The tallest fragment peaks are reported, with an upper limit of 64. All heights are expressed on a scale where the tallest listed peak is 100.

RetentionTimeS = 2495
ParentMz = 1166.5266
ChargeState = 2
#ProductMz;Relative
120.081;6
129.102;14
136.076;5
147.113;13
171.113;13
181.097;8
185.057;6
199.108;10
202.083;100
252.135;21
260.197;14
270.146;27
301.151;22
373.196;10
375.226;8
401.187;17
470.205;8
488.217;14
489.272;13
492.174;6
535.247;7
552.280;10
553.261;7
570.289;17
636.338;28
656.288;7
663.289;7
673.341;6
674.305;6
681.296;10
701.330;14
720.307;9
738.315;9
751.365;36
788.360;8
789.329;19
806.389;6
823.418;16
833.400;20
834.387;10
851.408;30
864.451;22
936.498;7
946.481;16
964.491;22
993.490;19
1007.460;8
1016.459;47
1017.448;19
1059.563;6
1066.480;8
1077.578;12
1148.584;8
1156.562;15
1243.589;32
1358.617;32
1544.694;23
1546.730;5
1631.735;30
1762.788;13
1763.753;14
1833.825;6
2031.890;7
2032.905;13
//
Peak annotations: 147.113 -> y1 +K, 260.197 -> y2 +I, 375.226 -> y3 +D, 489.272 -> y4 +N, 636.338 -> y5 +F, 751.365 -> y6 +D, 864.451 -> y7 +I, 993.490 -> y8 +E, 1156.562 -> y9 +Y, 1243.589 -> y10 +S, 1358.617 -> y11 +D, 1544.694 -> y12 +W, 1631.735 -> y13 +S, 1762.788 -> y14 +M, 1833.825 -> y15 +A, 2031.890 -> y17 +PT, 1016.459 -> y17 2+, 202.083 -> b2 +SN, 301.151 -> b3 +V, 570.289 -> b6 +PTA, 701.330 -> b7 +M, 788.360 -> b8 +S, 129.102 -> y1-H2O, 1007.460 -> y17-H2O 2+, 185.057 -> b2-NH3, 552.280 -> b6-H2O, 553.261 -> b6-NH3, 673.341 -> a7, 171.113 -> int. PT-CO, 181.097 -> int. PT-H2O, 199.108 -> int. PT, 252.135 -> int. PTA-H2O, 270.146 -> int. PTA, 401.187 -> int. PTAM, 488.217 -> int. PTAMS, 492.174 -> int. DFND, 120.081 -> imm F, 136.076 -> imm Y, 2032.905 -> y17 isotope
Leading candidate: SNVPTAMSWDSYEIDFNDIK
Estimated confidence: high
Modified residues: none | Calculated mass: 2331.0365 Da | Mass error: +0.9 ppm | Matched intensity: 71% | Cleavages seen: 17 of 19 | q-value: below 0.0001 | Order not fixed by the main ion series: S1-N2, P4-T5

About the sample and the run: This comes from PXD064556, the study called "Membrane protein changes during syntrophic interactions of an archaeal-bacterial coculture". Species in the dataset: Nitratidesulfovibrio vulgaris str. Hildenborough and Methanococcus maripaludis S2. Sample details: treatment: monoculture; material: whole cells; medium: CCMA medium, anaerobic, 37 °C; time: stationary phase. Protein digestion was performed with trypsin. Instrument used: Orbitrap Exploris 480. Fragmentation used: HCD.